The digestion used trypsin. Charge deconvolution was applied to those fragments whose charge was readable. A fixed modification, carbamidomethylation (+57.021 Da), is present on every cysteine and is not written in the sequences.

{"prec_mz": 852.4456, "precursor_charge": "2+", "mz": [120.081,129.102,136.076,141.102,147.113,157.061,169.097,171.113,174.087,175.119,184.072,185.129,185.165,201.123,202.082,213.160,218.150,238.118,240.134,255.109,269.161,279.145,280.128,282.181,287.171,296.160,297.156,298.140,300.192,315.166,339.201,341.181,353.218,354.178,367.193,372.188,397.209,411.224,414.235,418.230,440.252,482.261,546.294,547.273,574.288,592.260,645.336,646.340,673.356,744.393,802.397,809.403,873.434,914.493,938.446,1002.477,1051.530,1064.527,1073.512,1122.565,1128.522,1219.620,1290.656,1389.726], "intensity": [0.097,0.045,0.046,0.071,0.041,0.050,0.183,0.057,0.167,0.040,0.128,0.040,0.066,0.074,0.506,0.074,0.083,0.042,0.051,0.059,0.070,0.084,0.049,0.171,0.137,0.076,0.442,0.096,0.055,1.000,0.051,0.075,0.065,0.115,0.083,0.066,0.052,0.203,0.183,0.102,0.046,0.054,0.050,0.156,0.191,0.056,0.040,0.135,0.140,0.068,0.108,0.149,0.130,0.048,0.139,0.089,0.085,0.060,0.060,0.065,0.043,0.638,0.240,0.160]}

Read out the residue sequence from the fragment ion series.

Taking the precursor at m/z 852.4456 with its charge of 2+, we get a neutral mass of 1702.877 Da.

y series, read from the C-terminus, starting from water plus a proton (19.018):
y1 147.113: +128.095 = K
y2 218.150: +71.037 = A
y4 418.230: +200.080 = a gap that could be A + E
y5 547.273: +129.043 = E
y6 646.340: +99.067 = V
y7 809.403: +163.063 = Y
y8 938.446: +129.043 = E
y9 1051.530: +113.084 = L/I
y10 1122.565: +71.035 = A
y11 1219.620: +97.055 = P
y12 1290.656: +71.036 = A
y13 1389.726: +99.070 = V
From: last y ion; to: whole peptide (MH+); difference: 314.16 = a gap that could be K + W

b ions read from the N-terminal end; the starting point is a proton (1.007):
b2 202.082: +201.075 = a gap that could be N + S
b3 315.166: +113.084 = L/I
b4 414.235: +99.069 = V

That gives [201.075]LVAPALEYVE[200.080]AK; these steps do not settle the rest. Each L may be isoleucine.

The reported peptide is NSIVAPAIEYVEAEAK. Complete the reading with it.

NS accounts for the 201.075 gap (calc. 201.075).
AE accounts for the 200.080 gap (calc. 200.080).
Calculated mass 1702.878 Da; observed 1702.877 Da.

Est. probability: 99%
Assignments: y1-H2O (129.102), Imm-Y (136.076), AP-CO internal (141.102), y1 (147.113), AP internal (169.097), VA internal (171.113), a2 (174.087), b2-H2O (184.072), AI internal (185.129), IV-CO internal (185.165), y2-NH3 (201.123), b2 (202.082), IV internal (213.160), y2 (218.150), APA internal (240.134), PAI internal (282.181), a3 (287.171), b3-H2O (297.156), b3-NH3 (298.140), SIV internal (300.192), b3 (315.166), VAPA internal (339.201), APAI internal (353.218), b4-NH3 (397.209), PAIE internal (411.224), b4 (414.235), y4 (418.230), y5 (547.273), PAIEY internal (574.288), y6 (646.340), PAIEYV internal (673.356), y7 (809.403), y8 (938.446), y9 (1051.530), y10 (1122.565), y11 (1219.620), y12 (1290.656), y13 (1389.726)